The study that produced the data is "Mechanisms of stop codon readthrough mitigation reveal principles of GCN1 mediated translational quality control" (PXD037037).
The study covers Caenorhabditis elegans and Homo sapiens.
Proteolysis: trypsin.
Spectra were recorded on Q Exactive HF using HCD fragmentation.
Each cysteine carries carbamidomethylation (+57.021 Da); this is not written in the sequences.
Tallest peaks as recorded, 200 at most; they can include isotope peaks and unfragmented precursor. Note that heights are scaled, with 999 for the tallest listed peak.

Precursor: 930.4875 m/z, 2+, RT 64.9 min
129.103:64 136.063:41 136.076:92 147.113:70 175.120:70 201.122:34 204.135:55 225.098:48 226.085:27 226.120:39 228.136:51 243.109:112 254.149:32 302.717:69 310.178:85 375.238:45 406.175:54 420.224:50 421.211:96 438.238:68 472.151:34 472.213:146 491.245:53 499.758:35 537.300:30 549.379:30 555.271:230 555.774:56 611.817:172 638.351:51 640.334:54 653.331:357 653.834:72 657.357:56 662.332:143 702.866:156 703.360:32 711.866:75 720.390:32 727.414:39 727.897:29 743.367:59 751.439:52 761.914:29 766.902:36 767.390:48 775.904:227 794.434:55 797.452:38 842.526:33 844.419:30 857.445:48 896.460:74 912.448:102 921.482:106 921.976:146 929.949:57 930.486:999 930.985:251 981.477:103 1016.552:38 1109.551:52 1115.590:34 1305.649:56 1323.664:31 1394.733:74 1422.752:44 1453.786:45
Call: RAEDSLATHQLTVQYK 99%
Elemental formula: C80H130N24O27; Calculated mass: 1858.9537 Da; Share of listed intensity explained: 75%; Bonds covered: 10 of 15; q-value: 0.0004; From protein: Transcriptional activator plp-1 (plp-1, Q94230); Precursor neutral mass: 1858.960 Da; Order not fixed by the main ion series: R1-D4, S5-A7
Peak identities:
  147.113 y1
  310.178 y2
  438.238 y3
  537.300 y4
  638.351 y5
  751.439 y6
  1016.552 y8
  472.213 b4
  743.367 b7
  844.419 b8
  981.477 b9
  491.245 b9^2+
  1109.551 b10
  555.271 b10^2+
  611.817 b11^2+
  1323.664 b12
  662.332 b12^2+
  1422.752 b13
  711.866 b13^2+
  775.904 b14^2+
  857.445 b15^2+
  129.103 y1-H2O
  420.224 y3-H2O
  421.211 y3-NH3
  1305.649 b12-H2O
  653.331 b12-H2O^2+
  702.866 b13-H2O^2+
  766.902 b14-H2O^2+
  767.390 b14-NH3^2+
  921.482 p-H2O^2+
  921.976 p-NH3^2+
  930.486 p^2+
  201.122 internal SL
  228.136 internal VQ
  136.076 Y immonium
  555.774 b10^2+ isotope
  653.834 b12-H2O^2+ isotope
  930.985 p^2+ isotope